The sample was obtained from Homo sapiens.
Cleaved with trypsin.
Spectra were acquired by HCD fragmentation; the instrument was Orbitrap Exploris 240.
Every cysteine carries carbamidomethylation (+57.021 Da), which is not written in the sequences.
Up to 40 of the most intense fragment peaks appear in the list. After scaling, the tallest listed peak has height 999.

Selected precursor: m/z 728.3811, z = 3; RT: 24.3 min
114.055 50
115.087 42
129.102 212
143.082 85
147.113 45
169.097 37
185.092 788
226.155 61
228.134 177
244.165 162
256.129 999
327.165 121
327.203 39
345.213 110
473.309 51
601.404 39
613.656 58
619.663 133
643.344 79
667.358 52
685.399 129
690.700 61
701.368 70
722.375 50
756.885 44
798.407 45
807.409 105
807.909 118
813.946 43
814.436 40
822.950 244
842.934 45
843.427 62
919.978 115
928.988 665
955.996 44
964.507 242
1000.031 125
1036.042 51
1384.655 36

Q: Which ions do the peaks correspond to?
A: 147.113 y1, 244.165 y2, 345.213 y3, 473.309 y4, 601.404 y5, 822.950 y14++, 928.988 y16++, 964.507 y17++, 643.344 y17+++, 1000.031 y18++, 690.700 y19+++, 114.055 b1, 185.092 b2, 256.129 b3, 327.165 b4, 129.102 y1-H2O, 226.155 y2-H2O, 327.203 y3-H2O, 813.946 y14-H2O++, 814.436 y14-NH3++, 955.996 y17-NH3++, 228.134 a3, 722.375 p-H2O+++, 115.087 AA-CO internal, 143.082 AA internal, 169.097 AP internal

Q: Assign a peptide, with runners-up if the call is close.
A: [Acetyl]-AAAAPDSRVSEEENLKKTPK (99%)